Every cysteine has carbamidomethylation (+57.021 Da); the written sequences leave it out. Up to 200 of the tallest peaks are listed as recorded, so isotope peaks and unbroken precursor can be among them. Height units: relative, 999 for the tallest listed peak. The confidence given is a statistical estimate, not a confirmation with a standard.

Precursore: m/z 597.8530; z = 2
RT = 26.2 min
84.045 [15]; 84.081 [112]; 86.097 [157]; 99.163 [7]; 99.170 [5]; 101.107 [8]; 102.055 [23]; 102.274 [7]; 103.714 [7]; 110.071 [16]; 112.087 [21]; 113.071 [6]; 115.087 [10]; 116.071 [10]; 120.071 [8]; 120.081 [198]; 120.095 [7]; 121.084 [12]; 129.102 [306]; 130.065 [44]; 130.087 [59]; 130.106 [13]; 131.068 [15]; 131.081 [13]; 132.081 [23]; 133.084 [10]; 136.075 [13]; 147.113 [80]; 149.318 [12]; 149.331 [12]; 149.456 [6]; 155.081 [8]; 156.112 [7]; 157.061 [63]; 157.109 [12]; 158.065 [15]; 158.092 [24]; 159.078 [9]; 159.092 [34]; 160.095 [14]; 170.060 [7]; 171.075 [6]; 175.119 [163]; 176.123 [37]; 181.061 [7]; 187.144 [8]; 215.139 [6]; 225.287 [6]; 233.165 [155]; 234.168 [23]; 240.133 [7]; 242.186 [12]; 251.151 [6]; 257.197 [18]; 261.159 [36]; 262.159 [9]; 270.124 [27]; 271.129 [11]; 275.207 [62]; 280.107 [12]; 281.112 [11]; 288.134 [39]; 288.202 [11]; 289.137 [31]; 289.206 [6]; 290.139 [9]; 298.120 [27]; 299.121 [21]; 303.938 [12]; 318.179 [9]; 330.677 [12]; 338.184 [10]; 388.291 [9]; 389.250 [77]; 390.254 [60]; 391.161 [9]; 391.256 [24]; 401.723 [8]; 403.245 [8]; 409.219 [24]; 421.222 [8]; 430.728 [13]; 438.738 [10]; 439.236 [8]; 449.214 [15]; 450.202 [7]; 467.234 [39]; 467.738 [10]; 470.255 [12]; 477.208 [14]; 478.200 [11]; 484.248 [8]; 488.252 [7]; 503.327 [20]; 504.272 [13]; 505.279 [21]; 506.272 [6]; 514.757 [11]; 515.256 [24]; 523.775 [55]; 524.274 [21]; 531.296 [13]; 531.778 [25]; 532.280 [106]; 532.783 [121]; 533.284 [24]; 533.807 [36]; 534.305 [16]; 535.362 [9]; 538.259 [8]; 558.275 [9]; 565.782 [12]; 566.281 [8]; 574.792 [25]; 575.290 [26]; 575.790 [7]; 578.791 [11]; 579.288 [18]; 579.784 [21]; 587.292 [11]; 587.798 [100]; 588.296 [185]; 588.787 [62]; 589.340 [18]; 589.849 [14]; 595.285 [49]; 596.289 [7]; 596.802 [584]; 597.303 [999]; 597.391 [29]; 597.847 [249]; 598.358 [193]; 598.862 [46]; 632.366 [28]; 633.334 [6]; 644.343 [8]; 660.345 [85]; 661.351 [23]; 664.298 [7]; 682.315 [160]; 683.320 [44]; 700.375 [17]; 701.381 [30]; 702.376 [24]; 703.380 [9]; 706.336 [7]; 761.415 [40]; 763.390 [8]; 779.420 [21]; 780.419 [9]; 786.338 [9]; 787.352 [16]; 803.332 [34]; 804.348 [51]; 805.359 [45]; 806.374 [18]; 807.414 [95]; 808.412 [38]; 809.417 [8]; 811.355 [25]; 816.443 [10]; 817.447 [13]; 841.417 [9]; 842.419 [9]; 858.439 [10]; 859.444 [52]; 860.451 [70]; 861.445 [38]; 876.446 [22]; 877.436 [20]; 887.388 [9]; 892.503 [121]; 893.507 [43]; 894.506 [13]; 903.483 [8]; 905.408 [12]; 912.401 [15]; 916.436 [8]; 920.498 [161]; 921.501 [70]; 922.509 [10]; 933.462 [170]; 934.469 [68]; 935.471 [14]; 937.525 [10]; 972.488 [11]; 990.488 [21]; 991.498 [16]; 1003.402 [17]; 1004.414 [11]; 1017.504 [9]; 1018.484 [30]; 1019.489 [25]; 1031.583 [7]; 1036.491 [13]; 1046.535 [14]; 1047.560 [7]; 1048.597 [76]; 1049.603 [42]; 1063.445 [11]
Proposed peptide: RVFQEFIKK, confident, 99%
Mods: none
Chemical formula: C57H91N15O13
Precursor mass error: -0.5 ppm
Intensity explained: 24%
Cleavages seen: 5 of 8
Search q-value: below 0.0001
Protein match: Annexin A6 (Anxa6, P14824)
Protein positions: 561-569
Species: Mus musculus
Observed mass: 1193.691 Da
Order not shown by the fragments: R1-F3, Q4-E5
Peak labels:
  84.045 imm(E-18)
  84.081 imm(K-17)
  86.097 imm(L/I)
  101.107 imm(K)
  102.055 imm(E)
  112.087 imm(R-17)
  120.081 imm(F)
  121.084 imm(F) iso1
  129.102 y1-18
  130.087 y1-17
  130.106 y1-18 iso1
  147.113 y1
  257.197 y2-18
  275.207 y2
  330.677 b5^2
  388.291 y3
  403.245 b3
  535.362 y4
  589.340 parent-17^2
  660.345 b5
  661.351 b5 iso1
  779.420 a6
  780.419 a6 iso1
  807.414 b6
  808.412 b6 iso1
  809.417 b6 iso2
  892.503 a7
  893.507 a7 iso1
  894.506 a7 iso2
  920.498 b7
  921.501 b7 iso1
  922.509 b7 iso2
  1048.597 b8
  1049.603 b8 iso1
Probably mixed in: FLGDEETVRK [z=2] - b2 261.159, b3 318.179, y4 503.327, y6 761.415, y7 876.446, y8 933.462

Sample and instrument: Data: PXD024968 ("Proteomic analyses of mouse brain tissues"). organism=Mus musculus. The peptides come from proteins digested with trypsin. These are HCD spectra acquired on Q Exactive HF.